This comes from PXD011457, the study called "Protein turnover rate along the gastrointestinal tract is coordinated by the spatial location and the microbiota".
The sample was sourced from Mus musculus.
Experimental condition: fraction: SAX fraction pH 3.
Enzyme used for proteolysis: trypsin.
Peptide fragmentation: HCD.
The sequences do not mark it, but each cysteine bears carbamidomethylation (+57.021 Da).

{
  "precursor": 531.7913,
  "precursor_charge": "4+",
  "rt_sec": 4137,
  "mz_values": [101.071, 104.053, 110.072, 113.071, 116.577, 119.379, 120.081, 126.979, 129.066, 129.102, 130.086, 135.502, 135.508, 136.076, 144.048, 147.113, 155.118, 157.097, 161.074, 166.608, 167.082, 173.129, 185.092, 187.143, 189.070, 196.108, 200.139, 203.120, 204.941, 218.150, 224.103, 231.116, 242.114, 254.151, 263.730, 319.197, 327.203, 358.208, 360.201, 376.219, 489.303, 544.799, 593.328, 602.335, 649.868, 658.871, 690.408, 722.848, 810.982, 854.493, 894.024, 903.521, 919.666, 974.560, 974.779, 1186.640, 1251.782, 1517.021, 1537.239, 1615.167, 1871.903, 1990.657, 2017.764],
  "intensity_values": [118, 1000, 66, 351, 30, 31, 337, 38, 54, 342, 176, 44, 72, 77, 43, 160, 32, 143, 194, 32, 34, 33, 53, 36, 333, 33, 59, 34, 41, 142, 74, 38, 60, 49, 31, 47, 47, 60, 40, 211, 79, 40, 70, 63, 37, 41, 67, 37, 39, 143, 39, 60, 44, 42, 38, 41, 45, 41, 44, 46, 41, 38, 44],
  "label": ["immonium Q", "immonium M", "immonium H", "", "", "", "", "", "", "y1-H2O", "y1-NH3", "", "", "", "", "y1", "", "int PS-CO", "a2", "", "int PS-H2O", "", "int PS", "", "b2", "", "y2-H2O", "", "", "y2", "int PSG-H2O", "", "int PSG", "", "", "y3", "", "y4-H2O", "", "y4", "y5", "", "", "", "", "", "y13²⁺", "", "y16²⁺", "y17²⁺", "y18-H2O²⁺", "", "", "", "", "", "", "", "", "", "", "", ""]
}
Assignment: MGMPSGLAHRIAAQTLLGTAK, probability 0.90
Theoretical neutral mass: 2123.1343 Da; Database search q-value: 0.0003; Protein match: Pyrroline-5-carboxylate reductase 3 (Pycr3, Q9DCC4); Species: Mus musculus; Measured neutral mass: 2123.136 Da